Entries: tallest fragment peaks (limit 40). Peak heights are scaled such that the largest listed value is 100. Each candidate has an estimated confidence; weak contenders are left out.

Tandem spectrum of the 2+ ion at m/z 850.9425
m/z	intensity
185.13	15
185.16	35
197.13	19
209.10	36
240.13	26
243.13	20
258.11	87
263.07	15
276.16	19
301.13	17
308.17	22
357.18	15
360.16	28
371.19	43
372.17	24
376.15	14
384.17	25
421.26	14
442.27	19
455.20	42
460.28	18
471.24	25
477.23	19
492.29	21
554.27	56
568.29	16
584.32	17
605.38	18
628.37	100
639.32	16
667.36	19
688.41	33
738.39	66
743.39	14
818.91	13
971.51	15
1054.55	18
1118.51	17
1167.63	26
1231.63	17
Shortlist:
  GAEIVIM(ox)DIDPAALEK [99%]
Modifications: oxidation on M7; Elemental formula: C74H125N17O26S; Mass error: +0.1 ppm; Bonds covered: 8 of 15; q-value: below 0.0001; Protein: Oxidoreductase, short-chain dehydrogenase/reductase family (CT1774, Q8KBL2); Position in protein: 469-484; Organism: Chlorobaculum tepidum; Observed mass: 1699.870 Da; Residues the ladder does not order: G1-E3, I6-M7, D8-I9, P11-A12, A13-L14, E15-K16
Peak assignments:
185.13	15	unknown
185.16	35	unknown
197.13	19	unknown
209.10	36	unknown
240.13	26	internal PAA
243.13	20	unknown
258.11	87	b3
263.07	15	unknown
276.16	19	y2
301.13	17	unknown
308.17	22	unknown
357.18	15	unknown
360.16	28	unknown
371.19	43	b4
372.17	24	unknown
376.15	14	internal IM(ox)D
384.17	25	unknown
421.26	14	unknown
442.27	19	y4-18
455.20	42	unknown
460.28	18	y4
471.24	25	unknown
477.23	19	unknown
492.29	21	unknown
554.27	56	unknown
568.29	16	unknown
584.32	17	unknown
605.38	18	unknown
628.37	100	y6
639.32	16	unknown
667.36	19	unknown
688.41	33	unknown
738.39	66	unknown
743.39	14	y7
818.91	13	unknown
971.51	15	y9
1054.55	18	y10-64
1118.51	17	unknown
1167.63	26	y11-64
1231.63	17	y11

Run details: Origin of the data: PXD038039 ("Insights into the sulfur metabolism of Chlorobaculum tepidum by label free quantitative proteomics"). Species of origin: Chlorobaculum tepidum TLS. Experimental condition: material: whole cell lysate; time: 20 hours post incubation. The protease used was trypsin. Fragmentation was carried out by HCD.